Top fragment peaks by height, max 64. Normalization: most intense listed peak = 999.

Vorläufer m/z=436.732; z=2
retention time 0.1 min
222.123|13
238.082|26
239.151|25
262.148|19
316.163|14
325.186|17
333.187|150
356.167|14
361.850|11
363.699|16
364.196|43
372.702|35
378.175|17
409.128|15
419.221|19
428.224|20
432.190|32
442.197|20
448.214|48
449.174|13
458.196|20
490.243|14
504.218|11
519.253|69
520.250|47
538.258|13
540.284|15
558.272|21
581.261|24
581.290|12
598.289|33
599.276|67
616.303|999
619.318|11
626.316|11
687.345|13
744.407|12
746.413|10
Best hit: GAKPADASR 99%
Mods: none
Bonds covered: 6 of 8
Measured neutral mass: 871.449 Da
Residues whose order the peaks leave open: G1-A2, S8-R9
Identified fragments: 262.148 y2, 333.187 y3, 448.214 y4, 519.253 y5, 616.303 y6, 744.407 y7, 372.702 y7²⁺, 540.284 b6, 316.163 y3-NH3, 598.289 y6-H2O, 599.276 y6-NH3, 363.699 y7-H2O²⁺, 364.196 y7-NH3²⁺, 239.151 b3-H2O, 428.224 precursor-NH3²⁺

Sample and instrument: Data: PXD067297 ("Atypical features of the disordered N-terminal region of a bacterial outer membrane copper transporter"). The analysed material came from Caulobacter vibrioides NA1000. Sample conditions: strain: NA1000; medium: PYE. The digest was prepared with trypsin. Acquired on timsTOF Pro.